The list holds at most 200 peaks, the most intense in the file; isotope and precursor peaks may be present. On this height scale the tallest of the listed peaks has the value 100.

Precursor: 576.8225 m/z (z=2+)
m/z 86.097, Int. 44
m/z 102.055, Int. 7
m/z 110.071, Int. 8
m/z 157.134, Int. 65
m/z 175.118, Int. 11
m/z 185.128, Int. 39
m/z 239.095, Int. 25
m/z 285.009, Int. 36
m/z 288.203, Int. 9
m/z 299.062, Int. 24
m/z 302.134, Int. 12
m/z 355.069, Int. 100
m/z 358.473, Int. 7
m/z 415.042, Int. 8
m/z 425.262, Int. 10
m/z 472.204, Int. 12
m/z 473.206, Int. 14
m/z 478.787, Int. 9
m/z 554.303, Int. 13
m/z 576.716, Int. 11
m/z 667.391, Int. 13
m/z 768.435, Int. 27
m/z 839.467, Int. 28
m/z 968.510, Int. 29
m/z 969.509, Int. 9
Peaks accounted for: 175.118 = y1 +R, 288.203 = y2 +I, 425.262 = y3 +H, 554.303 = y4 +E, 667.391 = y5 +I, 768.435 = y6 +T, 839.467 = y7 +A, 968.510 = y8 +E, 185.128 = b2 +AL, 157.134 = a2, 302.134 = EAT internal, 86.097 = immonium L/I, 102.055 = immonium E, 110.071 = immonium H, 969.509 = y8 isotope
Possible sequences:
  ALEATIEHIR	secure
Calculated monoisotopic mass: 1151.6299 Da | Intensity explained: 57% | Backbone bonds with an ion: 8 of 9 | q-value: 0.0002

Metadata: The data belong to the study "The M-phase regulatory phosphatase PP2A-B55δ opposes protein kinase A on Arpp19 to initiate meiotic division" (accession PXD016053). Biological source: Xenopus laevis. Protease: trypsin. The instrument was Q Exactive Plus.